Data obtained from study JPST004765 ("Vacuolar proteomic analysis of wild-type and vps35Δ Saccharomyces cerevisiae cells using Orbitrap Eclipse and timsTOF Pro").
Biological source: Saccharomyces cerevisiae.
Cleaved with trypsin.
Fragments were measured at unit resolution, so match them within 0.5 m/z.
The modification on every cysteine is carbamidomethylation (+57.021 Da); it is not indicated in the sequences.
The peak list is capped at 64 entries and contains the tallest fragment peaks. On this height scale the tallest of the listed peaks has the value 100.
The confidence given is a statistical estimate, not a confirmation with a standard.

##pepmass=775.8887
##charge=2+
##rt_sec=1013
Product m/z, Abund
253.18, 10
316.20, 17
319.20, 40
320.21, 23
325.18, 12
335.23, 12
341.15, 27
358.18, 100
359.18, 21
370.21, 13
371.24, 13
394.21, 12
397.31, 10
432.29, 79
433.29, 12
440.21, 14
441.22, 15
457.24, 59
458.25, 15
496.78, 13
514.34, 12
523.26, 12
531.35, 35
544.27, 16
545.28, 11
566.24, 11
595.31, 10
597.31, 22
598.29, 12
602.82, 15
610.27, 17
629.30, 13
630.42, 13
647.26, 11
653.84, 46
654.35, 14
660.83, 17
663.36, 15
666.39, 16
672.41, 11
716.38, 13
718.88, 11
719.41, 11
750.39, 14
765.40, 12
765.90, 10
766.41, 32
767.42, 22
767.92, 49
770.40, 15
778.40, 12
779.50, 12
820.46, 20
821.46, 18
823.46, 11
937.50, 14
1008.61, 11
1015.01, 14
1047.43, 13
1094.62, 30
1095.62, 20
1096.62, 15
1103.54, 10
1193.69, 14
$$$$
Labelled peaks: {"y3 +N(+0.98)GK": 319.20, "y4 +I": 432.29, "y5 +V": 531.35, "y6 +V": 630.42, "y10": 1094.62, "y11 +V": 1193.69, "y11++": 597.31, "y13++ +NE": 718.88, "b3 +NNE": 358.18, "b4 +V": 457.24, "b5 +S": 544.27, "y5-NH3": 514.34, "b3-NH3": 341.15, "b4-NH3": 440.21, "p-H2O++": 766.41, "b3 isotope": 359.18, "y4 isotope": 433.29, "b4 isotope": 458.25, "y10 isotope": 1095.62}
Ranked matches:
  NNEVSTEFVVIN(+0.98)GK [0.90]
PTMs: deamidation on N12
Theoretical neutral mass: 1549.7624 Da
Precursor mass error: +0.3 ppm
Explained intensity: 46%
Cleavages seen: 8 of 13
Protein's organism: Saccharomyces cerevisiae
Neutral mass: 1549.763 Da
Residues whose order the peaks leave open: N2-E3, T6-F8, N12-K14